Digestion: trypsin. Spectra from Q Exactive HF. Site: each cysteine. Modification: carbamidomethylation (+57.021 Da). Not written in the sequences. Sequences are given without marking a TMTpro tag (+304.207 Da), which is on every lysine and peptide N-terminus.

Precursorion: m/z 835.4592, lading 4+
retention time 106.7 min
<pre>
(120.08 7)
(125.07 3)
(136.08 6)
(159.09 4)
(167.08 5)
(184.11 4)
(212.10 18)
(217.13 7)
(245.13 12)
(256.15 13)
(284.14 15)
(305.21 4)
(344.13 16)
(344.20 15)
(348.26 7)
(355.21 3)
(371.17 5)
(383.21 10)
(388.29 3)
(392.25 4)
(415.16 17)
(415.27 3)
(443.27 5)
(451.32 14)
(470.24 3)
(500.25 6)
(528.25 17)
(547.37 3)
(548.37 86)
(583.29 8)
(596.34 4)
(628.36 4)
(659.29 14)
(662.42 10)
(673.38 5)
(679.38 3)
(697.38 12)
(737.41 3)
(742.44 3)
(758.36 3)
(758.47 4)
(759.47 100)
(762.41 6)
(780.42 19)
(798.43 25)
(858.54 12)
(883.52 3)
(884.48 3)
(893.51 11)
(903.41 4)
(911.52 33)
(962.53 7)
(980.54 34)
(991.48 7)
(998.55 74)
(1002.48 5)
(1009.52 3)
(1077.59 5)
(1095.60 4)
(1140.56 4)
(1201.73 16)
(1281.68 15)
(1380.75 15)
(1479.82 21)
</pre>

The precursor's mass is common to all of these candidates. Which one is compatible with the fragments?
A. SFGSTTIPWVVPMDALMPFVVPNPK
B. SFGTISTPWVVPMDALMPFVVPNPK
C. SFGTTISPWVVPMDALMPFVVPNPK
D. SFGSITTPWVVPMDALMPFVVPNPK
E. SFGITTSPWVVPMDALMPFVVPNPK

Which one? C, SFGTTISPWVVPMDALMPFVVPNPK. In terms of matched b and y ions, the counts are 13 for A, 14 for B, 16 for C, 13 for D and 14 for E.

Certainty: confident, 99%
Matched peaks:
ion	m/z
Imm-F	120.08
Imm-W	159.09
PN-CO internal	184.11
PN internal	212.10
PF-CO internal	217.13
PF internal	245.13
PW-CO internal	256.15
PW internal	284.14
intact tag	305.21
PMD internal	344.13
PFV internal	344.20
SPW internal	371.17
PWV internal	383.21
b1	392.25
PMDA internal	415.16
PFVV internal	443.27
y1	451.32
SPWV internal	470.24
PMDAL internal	528.25
y2	548.37
b3	596.34
PMDALM internal	659.29
y3	662.42
b4-H2O	679.38
b4	697.38
y4-NH3	742.44
y4	759.47
b5-H2O	780.42
b5	798.43
y5	858.54
a6	883.52
b6-H2O	893.51
b6	911.52
b7-H2O	980.54
b7	998.55
b8-H2O	1077.59
b8	1095.60
y8	1201.73
b9	1281.68
b10	1380.75
b11	1479.82